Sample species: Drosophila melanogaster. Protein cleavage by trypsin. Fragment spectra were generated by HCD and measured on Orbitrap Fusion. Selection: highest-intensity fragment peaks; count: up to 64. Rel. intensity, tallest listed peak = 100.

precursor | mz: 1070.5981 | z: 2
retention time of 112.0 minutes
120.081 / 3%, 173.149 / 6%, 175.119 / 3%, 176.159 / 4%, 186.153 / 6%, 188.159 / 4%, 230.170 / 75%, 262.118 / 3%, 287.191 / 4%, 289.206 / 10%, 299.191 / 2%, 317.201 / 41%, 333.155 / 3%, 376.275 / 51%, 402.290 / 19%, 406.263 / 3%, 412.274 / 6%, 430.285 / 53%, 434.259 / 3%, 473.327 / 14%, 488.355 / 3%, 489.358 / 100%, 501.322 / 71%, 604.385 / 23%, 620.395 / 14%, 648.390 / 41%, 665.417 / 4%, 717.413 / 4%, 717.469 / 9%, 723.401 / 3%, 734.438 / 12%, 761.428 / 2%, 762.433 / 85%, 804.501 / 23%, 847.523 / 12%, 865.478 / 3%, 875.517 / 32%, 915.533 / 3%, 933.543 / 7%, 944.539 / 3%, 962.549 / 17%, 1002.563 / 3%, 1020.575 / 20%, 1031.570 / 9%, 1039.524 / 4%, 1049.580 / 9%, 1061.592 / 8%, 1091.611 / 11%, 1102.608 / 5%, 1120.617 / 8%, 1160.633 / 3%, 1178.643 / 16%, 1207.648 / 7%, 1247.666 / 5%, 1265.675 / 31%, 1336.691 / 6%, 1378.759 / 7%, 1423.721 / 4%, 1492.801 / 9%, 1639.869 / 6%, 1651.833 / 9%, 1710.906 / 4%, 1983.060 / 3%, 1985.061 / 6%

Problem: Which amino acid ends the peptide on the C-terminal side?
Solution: Lysine (K)

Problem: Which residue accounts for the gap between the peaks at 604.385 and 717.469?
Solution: The residue mass of leucine or isoleucine (L/I) is 113.084, which matches the gap of 113.084.

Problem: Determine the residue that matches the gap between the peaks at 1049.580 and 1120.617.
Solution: Gap 71.037: alanine (A), residue mass 71.037.

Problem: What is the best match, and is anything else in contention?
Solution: [TMT6plex]-SLAFNISSASESLDLK[TMT6plex] [near certain, 99%]

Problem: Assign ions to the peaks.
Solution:
y(1)	376.275
y(2)	489.358
y(3)	604.385
y(4)	717.469
y(5)	804.501
y(6)	933.543
y(7)	1020.575
y(8)	1091.611
y(9)	1178.643
y(10)	1265.675
y(11)	1378.759
y(12)	1492.801
y(13)	1639.869
y(14)	1710.906
b(1)	317.201
b(2)	430.285
b(3)	501.322
b(4)	648.390
b(5)	762.433
b(6)	875.517
b(7)	962.549
b(8)	1049.580
b(9)	1120.617
b(10)	1207.648
b(11)	1336.691
b(12)	1423.721
b(14)	1651.833
y(6)-H2O	915.533
y(7)-H2O	1002.563
y(9)-H2O	1160.633
y(10)-H2O	1247.666
b(2)-H2O	412.274
b(7)-H2O	944.539
b(8)-H2O	1031.570
b(9)-H2O	1102.608
a(1)	289.206
a(2)	402.290
a(3)	473.327
a(4)	620.395
a(5)	734.438
a(6)	847.523
p-H2O²⁺	1061.592
internal FN	262.118
internal AFN	333.155
Imm-F	120.081
whole tag	230.170

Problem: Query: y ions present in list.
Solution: y1, y2, y3, y4, y5, y6, y7, y8, y9, y10, y11, y12, y13 and y14.

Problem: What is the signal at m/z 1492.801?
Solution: m/z 1492.801 is y(12): the last 12 residues (NISSASESLDLK), charge 1+.

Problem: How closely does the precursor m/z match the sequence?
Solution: Error in ppm: -0.6 (calculated m/z 1070.5987).